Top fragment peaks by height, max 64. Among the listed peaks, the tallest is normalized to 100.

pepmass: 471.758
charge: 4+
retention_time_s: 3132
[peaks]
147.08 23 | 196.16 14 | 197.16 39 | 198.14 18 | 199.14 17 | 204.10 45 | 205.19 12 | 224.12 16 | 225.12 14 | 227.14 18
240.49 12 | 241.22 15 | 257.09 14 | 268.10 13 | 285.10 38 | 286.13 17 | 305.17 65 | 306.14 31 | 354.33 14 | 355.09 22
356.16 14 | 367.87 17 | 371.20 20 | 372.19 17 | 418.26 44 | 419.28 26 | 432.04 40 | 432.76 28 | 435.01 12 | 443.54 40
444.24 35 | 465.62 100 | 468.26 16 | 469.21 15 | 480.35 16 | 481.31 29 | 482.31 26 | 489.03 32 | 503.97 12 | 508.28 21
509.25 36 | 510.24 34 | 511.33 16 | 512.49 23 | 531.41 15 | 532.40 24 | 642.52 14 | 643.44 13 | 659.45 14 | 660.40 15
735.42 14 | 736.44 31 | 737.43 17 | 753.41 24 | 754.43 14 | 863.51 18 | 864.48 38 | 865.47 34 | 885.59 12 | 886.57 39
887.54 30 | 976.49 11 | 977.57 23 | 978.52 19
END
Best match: RM(+15.99)ETTTTALKTTTTALK (confidence 0.60) or another sequence or form (confidence 0.40)
Precursor neutral mass: 1883.003 Da
Peak assignments: y1+ = 147.08 | y7+ = 735.42 | y8+ = 863.51 | y9+ = 976.49 | y9++ = 489.03 | y16++ = 864.48 | b6+ = 736.44 | y4+ or y8++ = 432.04 | b6+ M+1 = 737.43

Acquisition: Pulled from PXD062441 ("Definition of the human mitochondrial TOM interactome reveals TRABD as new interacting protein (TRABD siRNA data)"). Species sampled: Homo sapiens. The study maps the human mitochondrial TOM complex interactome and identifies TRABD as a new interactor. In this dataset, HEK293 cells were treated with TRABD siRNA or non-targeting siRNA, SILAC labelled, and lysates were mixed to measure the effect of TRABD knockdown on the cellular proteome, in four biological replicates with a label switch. Conditions of this sample: strain: HEK293 Flp-In T-REx; material: whole cell lysate; medium: SILAC DMEM high glucose with 10% dialyzed FBS; time: 72 h after siRNA transfection; silac mix: TRABD siRNA versus non-targeting siRNA. Digestion enzyme: trypsin. Fragment spectra were generated by HCD and measured on Orbitrap Ascend. The fragment scans are low resolution (about ±0.5 m/z).